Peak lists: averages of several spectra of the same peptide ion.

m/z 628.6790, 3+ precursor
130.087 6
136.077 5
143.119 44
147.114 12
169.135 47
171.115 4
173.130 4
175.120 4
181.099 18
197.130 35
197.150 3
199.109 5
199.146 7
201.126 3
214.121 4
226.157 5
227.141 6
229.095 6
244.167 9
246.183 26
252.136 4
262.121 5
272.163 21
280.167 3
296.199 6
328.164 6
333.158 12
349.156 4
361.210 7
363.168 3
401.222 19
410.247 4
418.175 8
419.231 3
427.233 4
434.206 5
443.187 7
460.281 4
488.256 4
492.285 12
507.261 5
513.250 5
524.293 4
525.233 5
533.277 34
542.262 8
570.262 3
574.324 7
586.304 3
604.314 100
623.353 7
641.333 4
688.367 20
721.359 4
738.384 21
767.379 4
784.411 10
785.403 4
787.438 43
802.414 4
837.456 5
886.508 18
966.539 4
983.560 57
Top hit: [+57.0215]-ITFNAPTVPVVNNVDVK [0.99]
Modified residues: carbamidomethylation on the N-terminus | Chemical formula: C85H138N22O26 | Calculated mass: 1883.0153 Da | Order not fixed by the main ion series: P6-T7
Peak identities: {"130.087": "y1-NH3", "143.119": "a1", "147.114": "y1", "169.135": "internal-VP-CO", "171.115": "b1", "173.130": "internal-TV-CO", "181.099": "internal-PT-H2O", "197.130": "internal-VP", "199.109": "internal-PT", "199.146": "internal-VV", "201.126": "internal-TV", "214.121": "internal-VN", "229.095": "internal-NN", "244.167": "a2", "246.183": "y2", "262.121": "internal-FN", "272.163": "b2", "296.199": "internal-VPV", "328.164": "internal-VNN", "333.158": "internal-FNA", "361.210": "y3", "363.168": "internal-TFN", "401.222": "b3-H2O", "410.247": "internal-PVVN", "419.231": "b3", "427.233": "internal-VVNN", "434.206": "internal-TFNA", "443.187": "internal-NNVD", "460.281": "y4", "492.285": "y9++", "524.293": "internal-PVVNN", "533.277": "b4", "574.324": "y5", "586.304": "b5-H2O", "604.314": "b5", "623.353": "internal-PVVNNV", "688.367": "y6", "784.411": "b7-H2O", "785.403": "b7-H2O isotope", "787.438": "y7", "802.414": "b7", "886.508": "y8", "966.539": "y9-NH3", "983.560": "y9"}

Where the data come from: This one is from Escherichia coli. Fragmentation mode: HCD.